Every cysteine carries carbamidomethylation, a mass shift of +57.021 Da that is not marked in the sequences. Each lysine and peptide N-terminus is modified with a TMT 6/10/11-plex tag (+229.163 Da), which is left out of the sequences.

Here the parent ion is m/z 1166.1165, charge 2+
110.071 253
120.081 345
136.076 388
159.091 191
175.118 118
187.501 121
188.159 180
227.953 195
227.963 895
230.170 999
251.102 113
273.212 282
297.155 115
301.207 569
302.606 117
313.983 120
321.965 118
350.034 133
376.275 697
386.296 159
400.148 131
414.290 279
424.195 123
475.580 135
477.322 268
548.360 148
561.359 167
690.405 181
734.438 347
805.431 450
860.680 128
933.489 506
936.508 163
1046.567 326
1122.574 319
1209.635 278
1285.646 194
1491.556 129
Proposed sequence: AIFEDQLYWSDWATK 0.90
Formula: C105[13C]8H161N21[15N]2O30
Mass error: +8.4 ppm
Share of listed intensity explained: 70%
Backbone bonds with an ion: 13 of 14
Precursor neutral mass: 2330.218 Da
Peak annotations:
376.275  y1 +K
477.322  y2 +T
548.360  y3 +A
734.438  y4 +W
936.508  y6 +SD
1122.574  y7 +W
1285.646  y8 +Y
301.207  b1 +A
414.290  b2 +I
561.359  b3 +F
690.405  b4 +E
805.431  b5 +D
933.489  b6 +Q
1046.567  b7 +L
1209.635  b8 +Y
273.212  a1
386.296  a2
120.081  F immonium
136.076  Y immonium
159.091  W immonium
230.170  cleaved tag

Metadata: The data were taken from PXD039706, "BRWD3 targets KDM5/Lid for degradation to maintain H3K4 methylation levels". Source organism: Drosophila melanogaster. Experimental condition: material: embryos; time: 18-24 h after egg laying; extract: anti-HA immunoprecipitation; mixed conditions: BRWD3-HA IP and Oregon-R control IP, 3 replicates each. Proteolysis was carried out with trypsin. The peptide ions were fragmented by HCD; the mass spectrometer was Orbitrap Fusion.